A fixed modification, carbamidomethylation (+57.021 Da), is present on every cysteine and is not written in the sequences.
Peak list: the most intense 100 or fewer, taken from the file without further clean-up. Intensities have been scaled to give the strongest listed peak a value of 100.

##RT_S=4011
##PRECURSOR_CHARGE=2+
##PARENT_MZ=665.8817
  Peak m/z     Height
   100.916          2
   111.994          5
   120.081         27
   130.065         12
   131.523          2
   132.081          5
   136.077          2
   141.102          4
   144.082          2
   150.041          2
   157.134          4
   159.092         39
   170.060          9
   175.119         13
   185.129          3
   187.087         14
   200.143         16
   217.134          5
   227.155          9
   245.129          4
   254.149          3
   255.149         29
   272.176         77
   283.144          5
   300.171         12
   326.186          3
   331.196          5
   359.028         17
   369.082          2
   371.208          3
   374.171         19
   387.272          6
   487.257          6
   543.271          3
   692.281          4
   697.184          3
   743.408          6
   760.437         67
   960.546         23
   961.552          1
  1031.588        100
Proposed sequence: WIASIPFELVR
Assignment confidence: very strong, 99%
Other contenders: none close
Mods: none
Elemental formula: C65H99N15O15
Theoretical neutral mass: 1329.7445 Da
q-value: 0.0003
Observed mass: 1329.749 Da
Identified fragments: 120.081 -> immonium F, 157.134 -> IA-28 internal, 159.092 -> immonium W, 175.119 -> y1, 185.129 -> IA internal, 217.134 -> PF-28 internal, 245.129 -> PF internal, 272.176 -> a2, 300.171 -> b2, 371.208 -> b3, 374.171 -> PFE internal, 387.272 -> y3, 487.257 -> IPFE internal, 743.408 -> y6-17, 760.437 -> y6, 960.546 -> y8, 961.552 -> y8 13C, 1031.588 -> y9

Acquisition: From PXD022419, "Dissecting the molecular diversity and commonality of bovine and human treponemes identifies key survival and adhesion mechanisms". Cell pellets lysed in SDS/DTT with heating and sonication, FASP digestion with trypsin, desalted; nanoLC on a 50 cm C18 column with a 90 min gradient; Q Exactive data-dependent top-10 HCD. Experimental condition: organism: Treponema pedis; material: cell pellet. Protease: trypsin. Spectra from Q Exactive.